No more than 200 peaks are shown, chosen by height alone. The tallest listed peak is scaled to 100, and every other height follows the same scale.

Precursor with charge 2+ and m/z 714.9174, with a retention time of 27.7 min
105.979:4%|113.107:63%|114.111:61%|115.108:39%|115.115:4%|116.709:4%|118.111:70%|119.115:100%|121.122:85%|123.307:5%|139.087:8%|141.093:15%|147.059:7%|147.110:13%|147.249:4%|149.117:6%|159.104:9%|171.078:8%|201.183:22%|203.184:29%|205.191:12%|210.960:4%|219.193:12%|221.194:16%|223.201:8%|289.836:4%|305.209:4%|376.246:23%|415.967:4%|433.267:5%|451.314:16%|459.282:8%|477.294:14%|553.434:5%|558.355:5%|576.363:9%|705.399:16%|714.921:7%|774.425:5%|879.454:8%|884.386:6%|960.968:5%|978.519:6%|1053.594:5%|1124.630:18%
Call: (+304.21)-ATVEC(+71.04)VK(+304.21) - fairly high
Modifications: an iTRAQ 8-plex tag on the N-terminus, propionamide on C5 and an iTRAQ 8-plex tag on K7; Chemical formula: C48[13C]14H109N15[15N]2O18S; Theoretical neutral mass: 1427.8268 Da; Precursor error: -4.6 ppm; Intensity explained: 69%; Bonds covered: 6 of 6; Measured neutral mass: 1427.820 Da
Peak identities:
- tag reporter, 113.107
- tag reporter, 114.111
- tag reporter, 115.108
- tag reporter, 115.115
- tag reporter, 118.111
- tag reporter, 119.115
- tag reporter, 121.122
- cleaved tag, 305.209
- b1, 376.246
- y1, 451.314
- b2-H2O, 459.282
- b2, 477.294
- b3-H2O, 558.355
- b3, 576.363
- b4, 705.399
- precursor 2+, 714.921
- b5, 879.454
- b6, 978.519
- y6, 1053.594

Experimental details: Sample species: Capra hircus. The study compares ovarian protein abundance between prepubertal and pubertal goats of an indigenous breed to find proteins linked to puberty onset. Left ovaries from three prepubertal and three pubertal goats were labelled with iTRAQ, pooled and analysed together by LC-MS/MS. Sample conditions: strain: Anhui white goat; material: ovary; itraq mix: prepubertal and pubertal ovaries. Proteins were digested with trypsin. MS used: Q Exactive HF.